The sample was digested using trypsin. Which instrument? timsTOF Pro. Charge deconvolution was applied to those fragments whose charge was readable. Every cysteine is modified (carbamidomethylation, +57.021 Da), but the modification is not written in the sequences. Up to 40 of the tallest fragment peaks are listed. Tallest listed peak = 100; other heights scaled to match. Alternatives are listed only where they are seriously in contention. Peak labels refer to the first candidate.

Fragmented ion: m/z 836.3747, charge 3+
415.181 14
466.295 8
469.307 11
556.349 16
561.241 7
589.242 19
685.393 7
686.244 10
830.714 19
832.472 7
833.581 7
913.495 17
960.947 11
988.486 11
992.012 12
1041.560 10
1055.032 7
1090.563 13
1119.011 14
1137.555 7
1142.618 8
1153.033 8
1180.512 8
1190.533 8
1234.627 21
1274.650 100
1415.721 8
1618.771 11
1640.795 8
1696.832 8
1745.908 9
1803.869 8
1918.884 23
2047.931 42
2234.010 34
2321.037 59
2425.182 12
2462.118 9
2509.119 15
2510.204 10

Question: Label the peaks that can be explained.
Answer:
y4	469.307
y5	556.349
b4	589.242
y6	685.393
precursor-NH3(3+)	830.714
y8	913.495
y9	1041.560
y10	1142.618
y12	1415.721
y15	1803.869
y16	1918.884
y17	2047.931
y18	2234.010
y19	2321.037

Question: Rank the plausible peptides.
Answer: WSWEDWSDCLTQDLESPKPK (99%)